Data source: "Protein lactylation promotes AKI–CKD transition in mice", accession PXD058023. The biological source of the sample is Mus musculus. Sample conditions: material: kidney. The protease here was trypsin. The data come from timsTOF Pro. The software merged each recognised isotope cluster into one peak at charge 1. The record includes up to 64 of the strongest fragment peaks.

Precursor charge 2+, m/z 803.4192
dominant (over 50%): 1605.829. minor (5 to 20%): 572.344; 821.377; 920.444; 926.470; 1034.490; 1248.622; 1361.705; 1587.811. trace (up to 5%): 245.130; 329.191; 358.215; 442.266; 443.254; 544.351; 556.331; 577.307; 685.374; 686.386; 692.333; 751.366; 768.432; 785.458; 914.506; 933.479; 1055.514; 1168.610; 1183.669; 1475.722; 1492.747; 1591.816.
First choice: IMLK[+86.0368]NVEDFTGPR
Estimated confidence: fairly high
Mods: hydroxyisobutyrylation on K4
Matched intensity: 88%
Backbone bonds with an ion: 9 of 12
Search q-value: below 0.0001
Species: Mus musculus
Measured neutral mass: 1604.824 Da
Residues whose order the peaks leave open: F9-T10, G11-R13
Annotated peaks: b2 at 245.130, y3 at 329.191, b3 at 358.215, int(LK[+86.0368]N) at 442.266, a4 at 544.351, b4 at 572.344, y5 at 577.307, b5 at 686.386, y6 at 692.333, b6-17 at 768.432, b6 at 785.458, y7 at 821.377, b7 at 914.506, y8 at 920.444, y9 at 1034.490, y10 at 1248.622, y11 at 1361.705, y12-17 at 1475.722, y12 at 1492.747, precursor at 1605.829